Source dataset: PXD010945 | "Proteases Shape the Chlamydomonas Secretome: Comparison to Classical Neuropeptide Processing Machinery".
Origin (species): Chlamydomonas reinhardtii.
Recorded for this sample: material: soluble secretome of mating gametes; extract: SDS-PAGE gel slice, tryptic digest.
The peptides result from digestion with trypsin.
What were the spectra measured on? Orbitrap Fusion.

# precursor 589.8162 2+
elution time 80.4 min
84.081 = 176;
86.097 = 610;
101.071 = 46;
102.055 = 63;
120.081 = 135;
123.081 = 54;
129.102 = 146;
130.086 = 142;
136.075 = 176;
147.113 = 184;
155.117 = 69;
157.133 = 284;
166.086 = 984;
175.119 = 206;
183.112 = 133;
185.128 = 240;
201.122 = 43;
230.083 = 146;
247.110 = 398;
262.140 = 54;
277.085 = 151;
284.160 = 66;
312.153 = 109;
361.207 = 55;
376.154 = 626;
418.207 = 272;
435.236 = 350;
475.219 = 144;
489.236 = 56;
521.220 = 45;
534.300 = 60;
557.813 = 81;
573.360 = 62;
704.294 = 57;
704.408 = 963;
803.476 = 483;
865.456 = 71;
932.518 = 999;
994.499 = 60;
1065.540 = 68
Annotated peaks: L/I immonium (86.097), E immonium (102.055), Y immonium (136.075), y1 (175.119), b2-CH4SO (183.112), b2 (247.110), int M(ox)E (277.085), b3-CH4SO (312.153), b3 (376.154), y3-NH3 (418.207), y3 (435.236), b4 (475.219), int M(ox)EVL (489.236), y4 (534.300), precursor-CH4SO^2 (557.813), y6 (704.408), y7 (803.476), y8 (932.518)
Interpretation: VM(ox)EVLGVPYR - 99%
Modified residues: oxidation on M2
Chemical formula: C53H87N13O15S
Monoisotopic mass: 1177.6165 Da
Precursor error: +1.1 ppm
From protein: phenylalanine--tRNA ligase (CHLRE_13g603900v5, A0A2K3D1B0)
Residues: 531-540
Taxon: Chlamydomonas reinhardtii
Neutral mass: 1177.618 Da
Order not fixed by the main ion series: V1-M2, L5-G6, P8-Y9